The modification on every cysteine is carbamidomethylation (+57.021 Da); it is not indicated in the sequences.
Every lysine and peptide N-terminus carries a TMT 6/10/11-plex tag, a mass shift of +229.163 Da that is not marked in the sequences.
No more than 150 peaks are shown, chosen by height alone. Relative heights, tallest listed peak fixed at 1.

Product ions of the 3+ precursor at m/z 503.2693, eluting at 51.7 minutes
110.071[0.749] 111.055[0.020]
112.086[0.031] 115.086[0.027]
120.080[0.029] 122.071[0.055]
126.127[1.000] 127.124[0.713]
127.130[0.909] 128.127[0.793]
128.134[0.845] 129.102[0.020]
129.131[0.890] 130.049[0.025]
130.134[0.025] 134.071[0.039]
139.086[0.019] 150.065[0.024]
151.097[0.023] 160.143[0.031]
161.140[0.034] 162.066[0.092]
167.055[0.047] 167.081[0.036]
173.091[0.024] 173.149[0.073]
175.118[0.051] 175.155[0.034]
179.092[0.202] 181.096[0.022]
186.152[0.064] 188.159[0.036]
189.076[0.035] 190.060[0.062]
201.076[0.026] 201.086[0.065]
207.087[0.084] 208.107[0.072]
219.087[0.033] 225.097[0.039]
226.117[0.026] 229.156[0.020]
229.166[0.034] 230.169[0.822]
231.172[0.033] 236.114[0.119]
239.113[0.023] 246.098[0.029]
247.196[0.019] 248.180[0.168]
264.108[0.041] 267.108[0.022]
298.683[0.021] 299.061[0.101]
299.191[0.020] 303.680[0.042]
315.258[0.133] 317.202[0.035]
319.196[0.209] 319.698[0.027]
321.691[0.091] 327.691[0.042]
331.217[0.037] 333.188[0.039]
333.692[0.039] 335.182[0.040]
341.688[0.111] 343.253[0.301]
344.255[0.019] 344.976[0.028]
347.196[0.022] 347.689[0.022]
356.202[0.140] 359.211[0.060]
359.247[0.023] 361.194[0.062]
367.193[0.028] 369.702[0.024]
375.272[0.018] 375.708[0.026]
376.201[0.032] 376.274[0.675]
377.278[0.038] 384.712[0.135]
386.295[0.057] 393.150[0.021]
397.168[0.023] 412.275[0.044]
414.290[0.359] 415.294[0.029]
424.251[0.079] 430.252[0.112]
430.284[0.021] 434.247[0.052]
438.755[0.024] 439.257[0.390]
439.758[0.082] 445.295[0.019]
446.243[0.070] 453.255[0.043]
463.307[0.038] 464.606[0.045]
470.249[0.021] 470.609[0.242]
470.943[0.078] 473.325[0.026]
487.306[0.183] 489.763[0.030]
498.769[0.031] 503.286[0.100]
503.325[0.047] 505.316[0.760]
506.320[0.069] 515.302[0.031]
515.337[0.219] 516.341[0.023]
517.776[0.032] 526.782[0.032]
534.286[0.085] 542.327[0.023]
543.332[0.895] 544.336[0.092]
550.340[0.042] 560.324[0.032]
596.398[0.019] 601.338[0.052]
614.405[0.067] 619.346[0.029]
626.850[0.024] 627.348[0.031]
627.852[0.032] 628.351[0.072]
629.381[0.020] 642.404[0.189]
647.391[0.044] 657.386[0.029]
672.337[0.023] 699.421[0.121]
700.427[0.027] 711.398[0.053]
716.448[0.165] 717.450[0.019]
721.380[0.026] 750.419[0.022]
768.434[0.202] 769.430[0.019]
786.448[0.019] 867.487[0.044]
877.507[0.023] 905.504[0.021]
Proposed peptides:
1. LAEVGS[Phospho]HEK (99%)
Calculated mass: 1506.7849 Da; Mass error: +0.8 ppm; Matched intensity: 70%; Bonds covered: 8 of 8; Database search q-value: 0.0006; Protein match: Membrane-associated tyrosine- and threonine-specific cdc2-inhibitory kinase (PKMYT1, Q99640); Position in protein: 155-163; Taxon: Homo sapiens; Observed mass: 1506.786 Da; Residues whose order the peaks leave open: none
Fragment assignments: 126.127 (tag reporter); 127.130 (tag reporter); 543.332 (b3); 129.131 (tag reporter); 128.134 (tag reporter); 230.169 (tag ion); 128.127 (tag reporter); 505.316 (y2); 110.071 (imm H); 127.124 (tag reporter); 376.274 (y1); 414.290 (b2); 343.253 (b1); 470.609 (precursor-H3PO4³⁺); 515.337 (a3); 642.404 (b4); 487.306 (y2-H2O); 356.202 (y4-H3PO4²⁺); 384.712 (y5-H3PO4²⁺); 315.258 (a1); 699.421 (b5); 544.336 (b3 isotope); 321.691 (y3²⁺); 534.286 (y8-H3PO4²⁺); 470.943 (precursor-H3PO4³⁺ isotope); 506.320 (y2 isotope); 614.405 (a4); 201.086 (int AE); 386.295 (a2); 711.398 (y4-H3PO4); 434.247 (y6-H3PO4²⁺); 867.487 (y6-H3PO4); 453.255 (b7-H3PO4²⁺); 377.278 (y1 isotope); 231.172 (tag ion isotope); 517.776 (b8-H3PO4²⁺); 498.769 (y7-H3PO4²⁺); 415.294 (b2 isotope); 700.427 (b5 isotope); 130.134 (tag reporter); 173.091 (int AE-CO); 359.247 (y1-NH3); 239.113 (int HE-CO); 516.341 (a3 isotope); 267.108 (int HE); 905.504 (b7-H3PO4); 344.255 (b1 isotope)

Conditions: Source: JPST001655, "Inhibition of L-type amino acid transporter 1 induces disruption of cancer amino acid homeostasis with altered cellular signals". The biological material was derived from Homo sapiens. Tryptic phosphopeptides enriched by Fe(III)-IMAC, TMT 10-plex labeled, mixed, high pH C18 fractionated; nano LC-MS/MS on Q Exactive, MS2-based TMT quantitation. Recorded for this sample: material: biliary tract cancer cells; strain: KKU-100; time: 15 min; extract: Fe(III)-IMAC phosphopeptide enrichment. The protein sample was treated with trypsin for digestion. Instrument = Q Exactive.